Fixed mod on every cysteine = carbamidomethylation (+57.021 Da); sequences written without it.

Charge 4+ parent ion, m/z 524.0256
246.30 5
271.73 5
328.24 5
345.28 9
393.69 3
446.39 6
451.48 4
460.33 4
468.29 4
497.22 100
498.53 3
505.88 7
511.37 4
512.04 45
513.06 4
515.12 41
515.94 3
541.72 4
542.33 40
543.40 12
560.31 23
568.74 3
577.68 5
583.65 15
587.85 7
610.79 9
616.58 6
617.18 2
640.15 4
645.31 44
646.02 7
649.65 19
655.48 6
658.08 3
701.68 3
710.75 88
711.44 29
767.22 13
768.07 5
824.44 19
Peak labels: 246.30 = y2 +AR | 345.28 = y3 +V | 446.39 = y4 +T | 560.31 = y5 +N | 460.33 = y8(2+) +DML | 587.85 = b11(2+) | 710.75 = b13(2+) +DM | 767.22 = b14(2+) +L | 512.04 = b14(3+) | 824.44 = b15(2+) +N | 583.65 = b16(3+) +T | 542.33 = y5-18 | 655.48 = y6-18 | 645.31 = b12(2+) or b6 | 543.40 = y5-18 isotope
Best hit: KYGAKPDAETLDMLNTVAR [99%]
Modified residues: none | Elemental formula: C90H149N25O30S | Bonds covered: 6 of 18 | Protein: Os05g0157200 protein (Os05g0157200, Q0DKK5) | Position in protein: 80-98 | Measured neutral mass: 2092.073 Da | Order not shown by the fragments: K1-L11, D12-M13, A18-R19

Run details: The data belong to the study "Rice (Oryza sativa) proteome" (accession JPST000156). Taxon: Oryza sativa. Recorded for this sample: material: undifferentiated cultured cells; extract: tryptic digest; fraction: IEF fraction 4. Digest: trypsin. Analysis was carried out on LTQ Orbitrap. Fragments were measured at unit resolution, so match them within 0.5 m/z.